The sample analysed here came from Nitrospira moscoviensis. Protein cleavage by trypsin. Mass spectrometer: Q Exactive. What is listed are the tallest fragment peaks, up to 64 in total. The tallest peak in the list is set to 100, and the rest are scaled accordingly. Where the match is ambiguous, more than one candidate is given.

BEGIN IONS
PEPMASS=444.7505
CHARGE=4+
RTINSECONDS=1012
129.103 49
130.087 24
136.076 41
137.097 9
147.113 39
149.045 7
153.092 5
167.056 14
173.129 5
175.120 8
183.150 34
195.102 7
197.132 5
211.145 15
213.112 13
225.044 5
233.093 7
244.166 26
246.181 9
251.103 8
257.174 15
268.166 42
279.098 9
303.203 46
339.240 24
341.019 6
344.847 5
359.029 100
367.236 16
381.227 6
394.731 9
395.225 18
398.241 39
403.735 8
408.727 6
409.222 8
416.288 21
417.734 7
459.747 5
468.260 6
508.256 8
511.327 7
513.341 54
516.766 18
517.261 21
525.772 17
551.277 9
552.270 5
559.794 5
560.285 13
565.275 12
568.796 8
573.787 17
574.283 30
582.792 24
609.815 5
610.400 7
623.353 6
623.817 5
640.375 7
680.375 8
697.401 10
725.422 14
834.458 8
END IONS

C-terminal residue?
Lysine, i.e. K.

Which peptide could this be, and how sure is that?
QIRIEGHTDNVPIGVK (prob. 99%)

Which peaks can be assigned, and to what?
129.103 (y1-H2O) | 130.087 (y1-NH3) | 147.113 (y1) | 183.150 (internal PI-CO) | 211.145 (internal PI) | 246.181 (y2) | 257.174 (y5 2+) | 268.166 (internal PIG) | 303.203 (y3) | 367.236 (internal VPIG) | 381.227 (b3-NH3) | 408.727 (b7-H2O 2+) | 409.222 (b7-NH3 2+) | 416.288 (y4) | 417.734 (b7 2+) | 459.747 (b8-NH3 2+) | 468.260 (b8 2+) | 513.341 (y5) | 516.766 (b9-H2O 2+) | 517.261 (b9-NH3 2+) | 525.772 (b9 2+) | 573.787 (b10-H2O 2+) | 574.283 (b10-NH3 2+) | 582.792 (b10 2+) | 623.353 (b5-NH3) | 623.817 (b11-NH3 2+) | 640.375 (b5) | 680.375 (b6-NH3) | 697.401 (b6) | 834.458 (b7)

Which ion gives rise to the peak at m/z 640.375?
The m/z 640.375 peak is b5, meaning the first 5 residues (QIRIE), charge 1+.

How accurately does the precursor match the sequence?
Error +2.2 ppm vs. calculated m/z 444.7495.

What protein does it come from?
OmpA-like domain-containing protein (NITMOv2_2507, A0A0K2GD97), residues 421 to 436.

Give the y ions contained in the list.
y1, y2, y3, y4 and y5.